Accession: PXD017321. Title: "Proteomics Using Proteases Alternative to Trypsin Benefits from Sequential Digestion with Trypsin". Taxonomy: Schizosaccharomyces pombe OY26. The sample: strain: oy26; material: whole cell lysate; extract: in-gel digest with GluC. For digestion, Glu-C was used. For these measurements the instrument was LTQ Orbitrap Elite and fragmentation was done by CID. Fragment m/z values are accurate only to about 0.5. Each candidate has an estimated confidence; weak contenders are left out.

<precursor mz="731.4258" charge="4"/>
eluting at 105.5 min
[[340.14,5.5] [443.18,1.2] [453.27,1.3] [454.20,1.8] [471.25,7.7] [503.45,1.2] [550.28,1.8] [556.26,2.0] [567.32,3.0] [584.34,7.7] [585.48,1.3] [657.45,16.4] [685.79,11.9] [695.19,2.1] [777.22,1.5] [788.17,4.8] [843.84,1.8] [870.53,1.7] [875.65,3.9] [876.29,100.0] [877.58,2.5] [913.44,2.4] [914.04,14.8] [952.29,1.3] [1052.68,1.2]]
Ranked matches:
- ALIPSLLALKDVDNAPVWVRAKKLYE 90%
Mods: none
Chemical formula: C137H224N34O36
Calculated mass: 2921.6742 Da
Precursor error: -0.1 ppm
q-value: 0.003
Neutral mass: 2921.674 Da
Order not shown by the fragments: A1-I3, P4-A15, P16-E26
Matched peaks: 567.32 is a_6 | 695.19 is y_11²⁺ | 876.29 is y_23³⁺